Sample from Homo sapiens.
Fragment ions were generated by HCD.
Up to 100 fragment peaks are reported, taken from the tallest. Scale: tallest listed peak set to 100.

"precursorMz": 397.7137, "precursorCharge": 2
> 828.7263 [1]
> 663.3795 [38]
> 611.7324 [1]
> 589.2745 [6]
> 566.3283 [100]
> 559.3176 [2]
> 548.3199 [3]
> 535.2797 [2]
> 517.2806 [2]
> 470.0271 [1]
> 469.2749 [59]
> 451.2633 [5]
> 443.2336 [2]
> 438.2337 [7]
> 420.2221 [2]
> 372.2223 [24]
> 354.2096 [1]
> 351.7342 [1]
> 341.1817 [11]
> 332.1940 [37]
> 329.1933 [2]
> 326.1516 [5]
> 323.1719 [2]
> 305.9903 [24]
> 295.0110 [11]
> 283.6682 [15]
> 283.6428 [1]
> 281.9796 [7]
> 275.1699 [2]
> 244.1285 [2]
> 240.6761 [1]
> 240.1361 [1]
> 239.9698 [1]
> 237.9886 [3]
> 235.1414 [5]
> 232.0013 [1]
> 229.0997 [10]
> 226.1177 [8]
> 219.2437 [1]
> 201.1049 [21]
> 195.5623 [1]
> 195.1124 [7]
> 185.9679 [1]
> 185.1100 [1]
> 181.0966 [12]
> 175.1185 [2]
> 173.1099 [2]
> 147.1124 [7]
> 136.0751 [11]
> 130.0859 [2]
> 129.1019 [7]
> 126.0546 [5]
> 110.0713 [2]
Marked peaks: {"y1 +K": 147.1124, "y2 +Q": 275.1699, "y3 +P": 372.2223, "y4 +P": 469.2749, "y4^2": 235.1414, "y5 +P": 566.3283, "y5^2": 283.6682, "y6 +P": 663.3795, "y6^2": 332.1940, "b2 +MP": 229.0997, "b3 +P": 326.1516, "y1-18": 129.1019, "y1-17": 130.0859, "y3-18": 354.2096, "y4-18": 451.2633, "a2": 201.1049, "int. PP": 195.1124, "int. PQ": 226.1177, "int. PPQ": 323.1719, "int. PPPQ": 420.2221}
Plausible peptides:
1. MPPPPQK [confident]
Error: -3.5 ppm; Explained intensity: 73%; Backbone bonds with an ion: 6 of 6; From protein: Beta-galactosidase (GLB1, P16278); Protein's organism: Homo sapiens; Order taken from the database: none